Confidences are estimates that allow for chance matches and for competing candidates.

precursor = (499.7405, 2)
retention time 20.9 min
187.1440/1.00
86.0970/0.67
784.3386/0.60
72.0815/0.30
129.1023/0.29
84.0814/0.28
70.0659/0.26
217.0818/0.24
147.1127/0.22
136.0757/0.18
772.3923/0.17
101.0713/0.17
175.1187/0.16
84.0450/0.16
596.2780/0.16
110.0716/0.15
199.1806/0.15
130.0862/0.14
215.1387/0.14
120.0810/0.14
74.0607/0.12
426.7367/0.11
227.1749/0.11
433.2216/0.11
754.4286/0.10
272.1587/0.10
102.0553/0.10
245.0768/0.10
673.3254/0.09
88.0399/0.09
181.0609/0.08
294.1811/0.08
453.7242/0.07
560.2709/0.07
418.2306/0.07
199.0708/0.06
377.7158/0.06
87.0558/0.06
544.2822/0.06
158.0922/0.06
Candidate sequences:
1. TLGMYNSGR (prob. 99%)
PTMs: none
Molecular formula: C41H67N13O14S
Calculated monoisotopic mass: 997.4651 Da
Share of listed intensity explained: 45%
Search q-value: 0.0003
Residues whose order the peaks leave open: T1-L2, Y5-G8
Fragment matches: 74.0607 [a1], 86.0970 [immonium L/I], 87.0558 [immonium N], 136.0757 [immonium Y], 158.0922 [y1-NH3], 175.1187 [y1], 187.1440 [a2], 215.1387 [b2], 272.1587 [b3], 596.2780 [y5], 784.3386 [y7]

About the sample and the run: Protease for the digest: trypsin. The spectra were recorded with HCD fragmentation.